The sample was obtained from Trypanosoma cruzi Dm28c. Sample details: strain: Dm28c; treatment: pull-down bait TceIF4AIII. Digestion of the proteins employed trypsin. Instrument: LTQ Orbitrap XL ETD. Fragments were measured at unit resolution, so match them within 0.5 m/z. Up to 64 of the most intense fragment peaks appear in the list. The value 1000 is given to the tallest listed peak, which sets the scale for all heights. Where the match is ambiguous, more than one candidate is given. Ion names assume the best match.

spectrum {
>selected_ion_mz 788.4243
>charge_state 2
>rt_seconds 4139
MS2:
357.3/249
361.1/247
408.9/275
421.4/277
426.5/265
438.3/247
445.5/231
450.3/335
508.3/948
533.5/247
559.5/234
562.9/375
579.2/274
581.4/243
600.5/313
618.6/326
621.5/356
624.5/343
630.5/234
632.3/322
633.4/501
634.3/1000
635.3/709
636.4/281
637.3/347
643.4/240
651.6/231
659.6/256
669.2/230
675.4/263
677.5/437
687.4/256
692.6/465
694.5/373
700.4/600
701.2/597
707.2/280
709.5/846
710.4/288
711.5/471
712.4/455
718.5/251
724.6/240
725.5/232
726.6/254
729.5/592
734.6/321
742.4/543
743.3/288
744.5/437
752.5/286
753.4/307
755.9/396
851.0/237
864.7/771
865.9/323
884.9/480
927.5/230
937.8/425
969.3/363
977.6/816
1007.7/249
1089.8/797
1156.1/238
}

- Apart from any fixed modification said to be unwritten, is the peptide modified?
  Yes. The peptide carries the following: oxidation on M13.

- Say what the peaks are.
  {"421.4": "y3", "508.3": "y4", "621.5": "y5", "692.6": "y6", "864.7": "y8", "977.6": "y9", "709.5": "y13^2+", "675.4": "y6-NH3", "581.4": "b6-H2O", "357.3": "a4"}

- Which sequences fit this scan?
  * SAPETILATALSM[+15.9949]VR (very strong, 99%)